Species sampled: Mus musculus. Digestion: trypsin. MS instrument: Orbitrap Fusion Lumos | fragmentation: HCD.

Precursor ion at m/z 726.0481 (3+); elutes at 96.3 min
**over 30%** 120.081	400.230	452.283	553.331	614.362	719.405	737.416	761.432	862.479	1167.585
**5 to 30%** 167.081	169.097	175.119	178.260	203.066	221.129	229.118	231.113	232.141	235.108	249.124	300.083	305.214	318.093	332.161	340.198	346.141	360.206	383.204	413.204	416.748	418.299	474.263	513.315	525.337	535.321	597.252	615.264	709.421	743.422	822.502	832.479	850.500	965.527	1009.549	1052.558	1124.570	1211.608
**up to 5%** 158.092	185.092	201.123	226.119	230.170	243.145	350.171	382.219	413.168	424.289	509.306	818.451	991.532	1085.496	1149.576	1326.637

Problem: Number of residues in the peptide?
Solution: Length: 17 residues.

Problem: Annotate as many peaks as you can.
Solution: 175.119 [y1] | 232.141 [y2] | 400.230 [y4] | 513.315 [y5] | 614.362 [y6] | 761.432 [y7] | 862.479 [y8] | 1009.549 [y9] | 1124.570 [y10] | 1211.608 [y11] | 1326.637 [y12] | 452.283 [b1] | 553.331 [b2] | 737.416 [b4] | 850.500 [b5] | 965.527 [b6] | 1052.558 [b7] | 1167.585 [b8] | 158.092 [y1-NH3] | 382.219 [y4-H2O] | 383.204 [y4-NH3] | 743.422 [y7-H2O] | 991.532 [y9-H2O] | 535.321 [b2-H2O] | 719.405 [b4-H2O] | 1149.576 [b8-H2O] | 424.289 [a1] | 525.337 [a2] | 709.421 [a4] | 822.502 [a5] | 167.081 [int PS-H2O] | 169.097 [int PA] | 185.092 [int PS] | 201.123 [int SL] | 203.066 [int DS] | 221.129 [int FT-CO] | 226.119 [int PAG] | 229.118 [int LD] | 231.113 [int FT-H2O] | 249.124 [int FT] | 300.083 [int DSD-H2O] | 318.093 [int DSD] | 332.161 [int TFT-H2O] | 350.171 [int TFT] | 413.204 [int PSLD] | 615.264 [int PSLDSD] | 120.081 [imm(F)] | 305.214 [cleaved tag]

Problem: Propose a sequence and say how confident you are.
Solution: (tmtpro)-FTPSLDSDFTFTLPAGR
P(correct): 99%

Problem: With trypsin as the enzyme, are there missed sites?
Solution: No, none.

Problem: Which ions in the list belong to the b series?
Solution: b1, b2, b4, b5, b6, b7 and b8.

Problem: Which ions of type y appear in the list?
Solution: y1, y2, y4, y5, y6, y7, y8, y9, y10, y11 and y12.

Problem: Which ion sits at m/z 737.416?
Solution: The ion b4 accounts for m/z 737.416: the first 4 residues (FTPS), charge 1+.